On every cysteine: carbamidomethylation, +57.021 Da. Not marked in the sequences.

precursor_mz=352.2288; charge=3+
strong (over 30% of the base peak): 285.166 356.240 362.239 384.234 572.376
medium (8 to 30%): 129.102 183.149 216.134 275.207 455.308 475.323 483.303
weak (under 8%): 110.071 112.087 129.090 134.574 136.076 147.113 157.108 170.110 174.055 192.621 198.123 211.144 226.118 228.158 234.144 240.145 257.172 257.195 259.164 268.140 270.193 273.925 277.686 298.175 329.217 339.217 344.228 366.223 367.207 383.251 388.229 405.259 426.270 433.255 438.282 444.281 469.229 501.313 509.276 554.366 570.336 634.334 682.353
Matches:
* RQVVPISKK	confident
PTMs: none
Chemical formula: C47H87N15O12
Calculated monoisotopic mass: 1053.6659 Da
Mass error: -1.2 ppm
Bond coverage: 7 of 8
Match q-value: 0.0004
Protein: Ribosomal RNA processing protein 36 homolog (RRP36, Q96EU6)
Protein positions: 107-115
Organism: Homo sapiens
Order not shown by the fragments: R1-Q2
Ions assigned: 384.23 (b3+) | 356.24 (a3+) | 572.38 (y5+) | 285.17 (b2+) | 362.24 (y3+) | 129.10 (y1-H2O+) | 483.30 (b4+) | 216.13 (internal-SK) | 455.31 (a4+) | 183.15 (internal-PI-CO) | 475.32 (y4+) | 275.21 (y2+) | 211.14 (internal-PI) | 298.18 (internal-PIS) | 426.27 (internal-PISK) | 147.11 (y1+) | 257.17 (a2+) | 554.37 (y5-H2O+) | 268.14 (b2-NH3+) | 344.23 (y3-H2O+) | 198.12 (internal-SK-H2O) | 257.20 (y2-H2O+) | 277.69 (y5-H2O++) | 367.21 (b3-NH3+) | 112.09 (immonium R-NH3) | 329.22 (internal-ISK) | 134.57 (b2-NH3++) | 192.62 (b3++) | 366.22 (b3-H2O+)

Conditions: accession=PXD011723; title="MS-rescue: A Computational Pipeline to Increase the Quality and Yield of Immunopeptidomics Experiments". The specimen is from Homo sapiens. The workflow contained no protease digestion step. The mass spectrometer used for acquisition was Orbitrap Fusion Lumos.